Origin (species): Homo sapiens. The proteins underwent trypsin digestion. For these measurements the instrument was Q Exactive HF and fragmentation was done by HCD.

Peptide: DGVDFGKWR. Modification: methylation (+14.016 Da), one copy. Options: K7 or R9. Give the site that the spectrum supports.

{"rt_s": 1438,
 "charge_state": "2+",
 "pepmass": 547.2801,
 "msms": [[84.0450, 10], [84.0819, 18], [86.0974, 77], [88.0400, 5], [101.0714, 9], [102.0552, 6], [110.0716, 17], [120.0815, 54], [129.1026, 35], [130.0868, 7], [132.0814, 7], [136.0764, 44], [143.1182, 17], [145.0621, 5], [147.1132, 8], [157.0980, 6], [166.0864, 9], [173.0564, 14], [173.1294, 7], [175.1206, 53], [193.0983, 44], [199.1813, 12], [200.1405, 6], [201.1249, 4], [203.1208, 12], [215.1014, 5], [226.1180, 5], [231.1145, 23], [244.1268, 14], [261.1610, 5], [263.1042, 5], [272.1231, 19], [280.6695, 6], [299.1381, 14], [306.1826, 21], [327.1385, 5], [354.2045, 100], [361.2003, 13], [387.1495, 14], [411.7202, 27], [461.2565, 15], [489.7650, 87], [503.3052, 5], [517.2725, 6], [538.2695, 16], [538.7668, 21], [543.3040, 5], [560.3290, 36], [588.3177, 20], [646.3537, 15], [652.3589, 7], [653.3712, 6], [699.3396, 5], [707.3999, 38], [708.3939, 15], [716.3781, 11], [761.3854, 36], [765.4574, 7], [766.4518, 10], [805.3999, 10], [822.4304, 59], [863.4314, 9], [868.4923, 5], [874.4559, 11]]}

Site assignment: K7 (DGVDFGK[+14.0157]WR). Placement on K7 fits y(1) at 175.1206 and y(2) at 361.2003; placement on R9 does not.

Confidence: highly likely
Interpreted peaks:
m/z 175.1206: y(1)
m/z 361.2003: y(2)
m/z 503.3052: y(3)
m/z 560.3290: y(4)
m/z 280.6695: y(4)²⁺
m/z 707.3999: y(5)
m/z 354.2045: y(5)²⁺
m/z 822.4304: y(6)
m/z 411.7202: y(6)²⁺
m/z 461.2565: y(7)²⁺
m/z 489.7650: y(8)²⁺
m/z 173.0564: b(2)
m/z 272.1231: b(3)
m/z 387.1495: b(4)
m/z 543.3040: y(4)-NH3
m/z 805.3999: y(6)-NH3
m/z 88.0400: a(1)
m/z 145.0621: a(2)
m/z 244.1268: a(3)
m/z 538.2695: p-H2O²⁺
m/z 538.7668: p-NH3²⁺
m/z 129.1026: GV-CO internal
m/z 157.0980: GV internal
m/z 200.1405: GK[+14.0157] internal
m/z 215.1014: VD internal
m/z 263.1042: DF internal
m/z 120.0815: imm. F